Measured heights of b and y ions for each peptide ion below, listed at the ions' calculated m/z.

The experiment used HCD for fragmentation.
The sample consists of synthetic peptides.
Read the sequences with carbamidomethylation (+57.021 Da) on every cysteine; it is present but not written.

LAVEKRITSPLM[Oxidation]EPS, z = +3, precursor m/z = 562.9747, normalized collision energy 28
- 106.050 : 80 [y1]
- 185.128 : 110 [b2]
- 203.103 : 1000 [y2]
- 284.197 : 30 [b3]
- 332.145 : 30 [y3]
- 413.239 : 20 [b4]
- 499.803 : 40 [b9²⁺]
- 548.330 : 40 [b10²⁺]
- 604.872 : 230 [b11²⁺]
- 678.389 : 220 [b12²⁺]
- 742.911 : 630 [b13²⁺]
- 911.567 : 20 [b8]
- 998.599 : 20 [b9]
- 1208.736 : 10 [b11]

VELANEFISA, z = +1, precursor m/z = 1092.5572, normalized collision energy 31
- 177.087 : 60 [y2]
- 229.118 : 1000 [b2]
- 342.202 : 930 [b3]
- 413.239 : 370 [b4]
- 437.239 : 60 [y4]
- 527.282 : 260 [b5]
- 656.325 : 1000 [b6]
- 803.393 : 580 [b7]
- 916.477 : 130 [b8]

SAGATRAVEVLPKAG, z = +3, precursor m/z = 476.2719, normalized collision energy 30
- 147.076 : 30 [y2]
- 159.076 : 470 [b2]
- 186.616 : 20 [y4²⁺]
- 216.098 : 100 [b3]
- 275.171 : 80 [y3]
- 287.135 : 20 [b4]
- 308.164 : 20 [b7²⁺]
- 357.698 : 10 [b8²⁺]
- 372.224 : 790 [y4]
- 422.220 : 30 [b9²⁺]
- 485.308 : 130 [y5]
- 544.284 : 10 [b6]
- 570.840 : 110 [y11²⁺]
- 584.377 : 70 [y6]
- 606.359 : 100 [y12²⁺]
- 615.321 : 40 [b7]
- 634.870 : 1000 [y13²⁺]
- 670.388 : 80 [y14²⁺]
- 713.419 : 50 [y7]
- 714.389 : 50 [b8]
- 843.432 : 110 [b9]
- 942.500 : 70 [b10]

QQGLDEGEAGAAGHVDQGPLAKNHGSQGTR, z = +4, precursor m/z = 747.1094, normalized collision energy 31
- 175.119 : 113 [y1]
- 257.124 : 302 [b2]
- 286.139 : 283 [y8³⁺]
- 371.683 : 170 [y7²⁺]
- 428.705 : 226 [y8²⁺]
- 492.752 : 151 [y9²⁺]
- 528.271 : 208 [y10²⁺]
- 601.307 : 132 [y17³⁺]
- 605.300 : 434 [y6]
- 620.314 : 151 [y18³⁺]
- 633.339 : 264 [y12²⁺]
- 643.993 : 208 [y19³⁺]
- 661.850 : 302 [y13²⁺]
- 686.679 : 434 [y21³⁺]
- 710.358 : 566 [y22³⁺]
- 725.879 : 396 [y14²⁺]
- 742.359 : 453 [y7]
- 753.372 : 226 [y23³⁺]
- 772.379 : 1000 [y24³⁺]
- 783.393 : 642 [y15²⁺]
- 815.394 : 453 [y25³⁺]
- 832.927 : 585 [y16²⁺]
- 842.397 : 132 [b26³⁺]
- 853.736 : 830 [y26³⁺]
- 856.402 : 509 [y8]
- 891.431 : 113 [y27³⁺]
- 901.456 : 245 [y17²⁺]
- 929.967 : 717 [y18²⁺]
- 965.486 : 604 [y19²⁺]
- 984.497 : 245 [y9]
- 1001.004 : 208 [y20²⁺]
- 1029.515 : 604 [y21²⁺]
- 1065.033 : 472 [y22²⁺]
- 1065.514 : 358 [b22²⁺]
- 1158.065 : 151 [y24²⁺]
- 1222.587 : 94 [y25²⁺]
- 1322.692 : 94 [y13]

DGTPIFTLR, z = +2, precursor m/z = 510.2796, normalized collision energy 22
- 173.056 : 20 [b2]
- 274.103 : 220 [b3]
- 373.732 : 1000 [y6²⁺]
- 389.251 : 30 [y3]
- 424.255 : 60 [y7²⁺]
- 484.240 : 10 [b5]
- 536.319 : 100 [y4]
- 649.403 : 40 [y5]
- 746.456 : 590 [y6]

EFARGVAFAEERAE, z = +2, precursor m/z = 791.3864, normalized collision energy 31
- 277.118 : 450 [b2]
- 348.155 : 180 [b3]
- 375.199 : 340 [y3]
- 504.257 : 390 [b4]
- 539.762 : 220 [y10²⁺]
- 617.812 : 270 [y11²⁺]
- 633.284 : 30 [y5]
- 653.331 : 420 [y12²⁺]
- 660.346 : 310 [b6]
- 717.860 : 30 [b13²⁺]
- 726.865 : 1000 [y13²⁺]
- 851.389 : 50 [y7]
- 922.427 : 130 [y8]
- 1078.516 : 310 [y10]
- 1207.574 : 50 [b11]
- 1234.617 : 100 [y11]
- 1305.655 : 60 [y12]

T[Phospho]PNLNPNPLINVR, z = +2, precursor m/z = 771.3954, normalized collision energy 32
- 175.119 : 40 [y1]
- 274.187 : 20 [y2]
- 279.074 : 50 [b2]
- 388.230 : 100 [y3]
- 393.117 : 20 [b3]
- 461.777 : 80 [y8²⁺]
- 501.314 : 50 [y4]
- 506.201 : 10 [b4]
- 518.799 : 20 [y9²⁺]
- 614.398 : 10 [y5]
- 620.244 : 20 [b5]
- 680.888 : 70 [y12²⁺]
- 711.451 : 270 [y6]
- 825.494 : 60 [y7]
- 922.547 : 1000 [y8]
- 1036.590 : 380 [y9]
- 1149.674 : 380 [y10]
- 1263.717 : 40 [y11]
- 1360.770 : 20 [y12]

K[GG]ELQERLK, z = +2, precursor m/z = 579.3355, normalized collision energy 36
- 147.113 : 90 [y1]
- 260.197 : 40 [y2]
- 372.188 : 120 [b2]
- 416.298 : 160 [y3]
- 449.741 : 60 [b6²⁺]
- 458.267 : 50 [y7²⁺]
- 485.272 : 110 [b3]
- 506.283 : 30 [b7²⁺]
- 545.341 : 200 [y4]
- 673.399 : 390 [y5]
- 786.483 : 1000 [y6]
- 915.526 : 580 [y7]
- 1011.558 : 40 [b7]